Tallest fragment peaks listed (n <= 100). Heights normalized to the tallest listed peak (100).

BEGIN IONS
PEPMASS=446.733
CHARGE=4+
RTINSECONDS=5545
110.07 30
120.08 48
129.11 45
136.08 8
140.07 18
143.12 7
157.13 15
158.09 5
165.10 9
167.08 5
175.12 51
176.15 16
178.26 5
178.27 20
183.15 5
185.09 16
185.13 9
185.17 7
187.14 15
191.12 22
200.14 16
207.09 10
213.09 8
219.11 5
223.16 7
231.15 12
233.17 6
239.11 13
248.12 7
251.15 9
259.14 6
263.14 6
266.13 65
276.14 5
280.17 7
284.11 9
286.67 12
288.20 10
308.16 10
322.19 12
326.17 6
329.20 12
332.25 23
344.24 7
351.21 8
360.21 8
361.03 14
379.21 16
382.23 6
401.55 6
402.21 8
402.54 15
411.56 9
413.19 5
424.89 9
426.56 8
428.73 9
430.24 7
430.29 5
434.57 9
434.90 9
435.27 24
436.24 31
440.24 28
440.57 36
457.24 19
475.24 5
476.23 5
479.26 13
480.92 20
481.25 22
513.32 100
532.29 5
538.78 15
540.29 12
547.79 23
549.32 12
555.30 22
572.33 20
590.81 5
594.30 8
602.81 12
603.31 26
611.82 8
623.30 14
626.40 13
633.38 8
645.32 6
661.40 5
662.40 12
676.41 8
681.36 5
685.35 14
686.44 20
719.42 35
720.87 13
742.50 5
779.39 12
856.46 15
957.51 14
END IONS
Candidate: ETLAFQHTHFHIFR 0.99
PTMs: none | Chemical formula: C84H118N24O20 | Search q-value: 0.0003 | Protein: Probable transcriptional regulator protein, GntR family (RHE_PF00367, Q2JYS9) | Species: Rhizobium etli | Precursor neutral mass: 1782.903 Da
Peak identities: imm(H) = 110.07 | imm(F) = 120.08 | y1-NH3 = 158.09 | y1 = 175.12 | b2-H2O = 213.09 | y4++ = 286.67 | y2 = 322.19 | b3-H2O = 326.17 | y5++ = 360.21 | int(FQH) = 413.19 | y6++ = 428.73 | y3 = 435.27 | y10+++ = 457.24 | y7++ = 479.26 | y11+++ = 480.92 | y11+++ 13C = 481.25 | y8-H2O++ = 538.78 | y8++ = 547.79 | y4 = 572.33 | y9-H2O++ = 602.81 | y9-NH3++ = 603.31 | y9++ = 611.82 | y10++ = 685.35 | y11++ = 720.87 | y6 = 856.46 | y7 = 957.51

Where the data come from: The material is from Rhizobium etli CFN 42. Conditions of this sample: strain: CFN42; material: bacteroids from root nodules; setting: symbiosis with Phaseolus vulgaris; time: 18 days post-inoculation. The enzyme used for digestion was trypsin. Fragmentation was carried out by HCD, with LTQ as the instrument.